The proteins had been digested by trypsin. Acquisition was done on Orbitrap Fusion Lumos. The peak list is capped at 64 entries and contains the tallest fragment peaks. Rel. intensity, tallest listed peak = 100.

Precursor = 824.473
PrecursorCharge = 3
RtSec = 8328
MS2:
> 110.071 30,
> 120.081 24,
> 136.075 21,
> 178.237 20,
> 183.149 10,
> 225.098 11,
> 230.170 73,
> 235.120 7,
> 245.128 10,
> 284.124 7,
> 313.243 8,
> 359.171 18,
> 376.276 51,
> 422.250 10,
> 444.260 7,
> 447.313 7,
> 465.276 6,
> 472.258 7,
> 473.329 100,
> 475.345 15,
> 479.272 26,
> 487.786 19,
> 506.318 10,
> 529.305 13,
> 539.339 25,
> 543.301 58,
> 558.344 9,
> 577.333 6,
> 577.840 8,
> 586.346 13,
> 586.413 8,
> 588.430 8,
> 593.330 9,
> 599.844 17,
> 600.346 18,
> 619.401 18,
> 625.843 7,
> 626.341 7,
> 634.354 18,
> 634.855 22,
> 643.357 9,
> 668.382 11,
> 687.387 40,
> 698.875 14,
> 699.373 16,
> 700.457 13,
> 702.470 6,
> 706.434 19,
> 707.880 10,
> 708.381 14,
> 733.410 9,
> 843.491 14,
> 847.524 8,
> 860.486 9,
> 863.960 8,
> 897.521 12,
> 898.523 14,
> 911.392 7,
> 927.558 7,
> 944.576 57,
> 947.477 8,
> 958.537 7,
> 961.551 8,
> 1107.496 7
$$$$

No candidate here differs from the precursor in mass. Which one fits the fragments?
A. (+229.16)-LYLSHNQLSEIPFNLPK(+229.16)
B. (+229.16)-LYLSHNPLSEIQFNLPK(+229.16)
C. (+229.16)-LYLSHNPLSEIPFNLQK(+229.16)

Select A ((+229.16)-LYLSHNQLSEIPFNLPK(+229.16)). How many b and y ions match? 16 for A, 11 for B and 7 for C.

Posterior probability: 0.99
Peak annotations: 110.07 is Imm-H, 120.08 is Imm-F, 136.08 is Imm-Y, 225.10 is internal SH, 230.17 is whole tag, 245.13 is internal PF, 359.17 is internal PFN, 376.28 is y1, 422.25 is b5(2+), 472.26 is internal IPFN, 473.33 is y2, 479.27 is b6(2+), 506.32 is b2, 543.30 is b7(2+), 586.41 is y3, 599.84 is b8(2+), 600.35 is b8(2+) M+1, 619.40 is b3, 634.35 is b9-18(2+), 634.86 is b9-18(2+) M+1, 643.36 is b9(2+), 698.88 is b10-18(2+), 699.37 is b10-17(2+), 700.46 is y4, 706.43 is b4, 707.88 is b10(2+), 708.38 is b10(2+) M+1, 843.49 is b5, 847.52 is y5, 927.56 is y6-17, 944.58 is y6